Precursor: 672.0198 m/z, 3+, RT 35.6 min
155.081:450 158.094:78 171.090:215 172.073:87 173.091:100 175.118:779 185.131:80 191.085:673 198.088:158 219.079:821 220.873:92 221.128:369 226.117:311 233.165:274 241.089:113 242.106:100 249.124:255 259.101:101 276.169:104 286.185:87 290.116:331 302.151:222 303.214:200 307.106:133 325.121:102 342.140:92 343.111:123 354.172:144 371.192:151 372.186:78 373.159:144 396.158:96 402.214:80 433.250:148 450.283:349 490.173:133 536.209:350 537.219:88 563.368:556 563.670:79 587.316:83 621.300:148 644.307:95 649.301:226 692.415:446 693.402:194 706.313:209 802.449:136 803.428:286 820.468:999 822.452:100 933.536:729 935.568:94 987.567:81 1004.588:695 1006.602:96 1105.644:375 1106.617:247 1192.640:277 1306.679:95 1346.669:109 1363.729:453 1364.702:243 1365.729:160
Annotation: 175.118: y1 +R; 303.214: y2 +K; 563.368: y4 +FI; 1365.729: y11; 155.081: b2 +PG; 302.151: b3 +F; 536.209: b5 +SM[+15.9949]; 649.301: b6 +L; 158.094: y1-NH3; 286.185: y2-NH3; 621.300: a6
Proposed sequence: PGFSM[+15.9949]LDFLSDKPFIKR (toss-up); else MSATFIGNSTAIQELFKR (long shot)

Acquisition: Sample origin: Mus musculus. Experimental condition: strain: C57BL/6J; material: brain extracellular vesicles. The digest was prepared with trypsin. Recorded on Q Exactive HF.